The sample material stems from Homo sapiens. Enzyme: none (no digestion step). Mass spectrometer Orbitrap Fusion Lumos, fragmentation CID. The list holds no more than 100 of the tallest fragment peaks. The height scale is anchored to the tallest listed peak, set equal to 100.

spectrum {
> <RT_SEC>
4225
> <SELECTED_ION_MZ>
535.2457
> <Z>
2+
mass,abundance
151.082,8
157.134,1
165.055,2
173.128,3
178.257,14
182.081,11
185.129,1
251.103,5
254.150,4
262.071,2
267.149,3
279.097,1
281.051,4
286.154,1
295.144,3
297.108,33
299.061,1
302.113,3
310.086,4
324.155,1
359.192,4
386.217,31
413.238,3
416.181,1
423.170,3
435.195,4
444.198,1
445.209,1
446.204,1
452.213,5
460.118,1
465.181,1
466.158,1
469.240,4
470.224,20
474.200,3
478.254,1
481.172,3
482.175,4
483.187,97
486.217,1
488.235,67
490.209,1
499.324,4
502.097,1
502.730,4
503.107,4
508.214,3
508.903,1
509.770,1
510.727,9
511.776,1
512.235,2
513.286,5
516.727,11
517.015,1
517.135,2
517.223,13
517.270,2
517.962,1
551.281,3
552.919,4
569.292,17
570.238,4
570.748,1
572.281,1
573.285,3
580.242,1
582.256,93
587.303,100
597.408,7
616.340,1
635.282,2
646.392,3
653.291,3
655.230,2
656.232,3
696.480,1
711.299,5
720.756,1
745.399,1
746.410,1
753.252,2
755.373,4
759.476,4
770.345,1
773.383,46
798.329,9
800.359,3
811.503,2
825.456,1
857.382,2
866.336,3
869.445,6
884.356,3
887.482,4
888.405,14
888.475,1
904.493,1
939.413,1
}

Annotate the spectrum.
| m/z | ion |
|---|---|
| 182.081 | y1 |
| 254.150 | b3-H2O |
| 279.097 | y2-H2O |
| 286.154 | int VW |
| 297.108 | y2 |
| 302.113 | int WD |
| 359.192 | b4 |
| 465.181 | y3-H2O |
| 470.224 | b5-H2O |
| 483.187 | y3 |
| 488.235 | b5 |
| 569.292 | b6-H2O |
| 582.256 | y4 |
| 587.303 | b6 |
| 711.299 | y5 |
| 755.373 | b7-H2O |
| 773.383 | b7 |
| 798.329 | y6 |
| 888.405 | b8 |

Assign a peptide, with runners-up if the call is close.
  GTISEVWDY (prob. 99%)

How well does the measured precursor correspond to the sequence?
Error in ppm: +0.4 (calculated m/z 535.2455).